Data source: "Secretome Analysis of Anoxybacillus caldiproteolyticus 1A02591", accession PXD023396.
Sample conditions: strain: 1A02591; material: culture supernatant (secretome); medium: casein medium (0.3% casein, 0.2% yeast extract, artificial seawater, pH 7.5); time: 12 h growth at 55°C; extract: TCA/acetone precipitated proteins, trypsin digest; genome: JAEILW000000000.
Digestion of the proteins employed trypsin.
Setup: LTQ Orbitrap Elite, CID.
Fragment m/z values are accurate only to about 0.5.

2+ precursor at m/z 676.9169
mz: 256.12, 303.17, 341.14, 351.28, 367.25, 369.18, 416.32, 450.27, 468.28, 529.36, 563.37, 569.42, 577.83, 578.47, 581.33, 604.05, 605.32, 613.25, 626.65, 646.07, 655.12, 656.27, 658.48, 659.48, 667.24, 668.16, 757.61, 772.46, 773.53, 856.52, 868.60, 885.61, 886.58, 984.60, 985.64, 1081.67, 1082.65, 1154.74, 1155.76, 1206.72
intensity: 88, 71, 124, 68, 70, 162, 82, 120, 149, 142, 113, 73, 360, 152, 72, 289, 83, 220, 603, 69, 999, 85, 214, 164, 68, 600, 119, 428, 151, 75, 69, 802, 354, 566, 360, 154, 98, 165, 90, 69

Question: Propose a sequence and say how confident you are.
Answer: TPGLVINELLRK [very high]

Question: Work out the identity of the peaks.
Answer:
b(3) 256.12
y(2) 303.17
a(4) 341.14
b(4)-H2O 351.28
b(4) 369.18
y(3) 416.32
b(5)-H2O 450.27
b(5) 468.28
y(4) 529.36
b(6)-H2O 563.37
y(10)^2 577.83
b(6) 581.33
b(11)^2 604.05
y(11)^2 626.65
y(5) 658.48
precursor-H2O^2 668.16
y(6) 772.46
y(6) isotope 773.53
y(7)-NH3 868.60
y(7) 885.61
y(7) isotope 886.58
y(8) 984.60
y(8) isotope 985.64
y(10) 1154.74
y(10) isotope 1155.76
b(11) 1206.72